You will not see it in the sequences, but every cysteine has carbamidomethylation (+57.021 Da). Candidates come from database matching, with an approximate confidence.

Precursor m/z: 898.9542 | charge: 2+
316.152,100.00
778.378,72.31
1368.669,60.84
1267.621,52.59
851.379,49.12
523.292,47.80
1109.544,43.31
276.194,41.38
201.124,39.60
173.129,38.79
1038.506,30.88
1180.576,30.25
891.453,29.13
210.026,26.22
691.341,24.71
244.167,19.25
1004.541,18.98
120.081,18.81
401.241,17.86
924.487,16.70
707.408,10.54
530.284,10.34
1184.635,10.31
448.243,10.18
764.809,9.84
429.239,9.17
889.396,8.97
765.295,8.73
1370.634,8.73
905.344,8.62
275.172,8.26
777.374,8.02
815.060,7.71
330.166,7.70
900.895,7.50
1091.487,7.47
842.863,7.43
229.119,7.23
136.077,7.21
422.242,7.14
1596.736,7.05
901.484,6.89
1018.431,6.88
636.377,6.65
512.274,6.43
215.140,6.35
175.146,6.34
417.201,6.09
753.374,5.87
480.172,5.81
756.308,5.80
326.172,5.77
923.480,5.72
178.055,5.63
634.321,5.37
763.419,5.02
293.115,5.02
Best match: SIDITSAADSEAITFQK (almost certain)
Modified residues: none | Elemental formula: C77H125N19O30 | Calculated monoisotopic mass: 1795.8840 Da | Error: +5.5 ppm | Share of listed intensity explained: 55% | Species: Homo sapiens | Observed mass: 1795.894 Da | Order not shown by the fragments: S1-I2, S10-E11, Q16-K17
Peak annotations: immonium F 120.081; a2 173.129; b2 201.124; internal IT 215.140; internal ID 229.119; y2 275.172; b3 316.152; internal DIT 330.166; a4 401.241; internal DITS 417.201; y3 422.242; b4 429.239; b5-H2O 512.274; y4 523.292; b5 530.284; y12++ 634.321; y5 636.377; y6 707.408; y8 923.480; y9 1038.506; y10 1109.544; y11 1180.576; y12 1267.621; y13 1368.669

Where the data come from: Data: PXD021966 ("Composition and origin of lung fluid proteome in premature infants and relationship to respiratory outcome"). Source organism: Homo sapiens. The sample: material: tracheal aspirate; clinical group: intubated premature infant with lung injury. Protein cleavage by trypsin. Instrument: Q Exactive, HCD.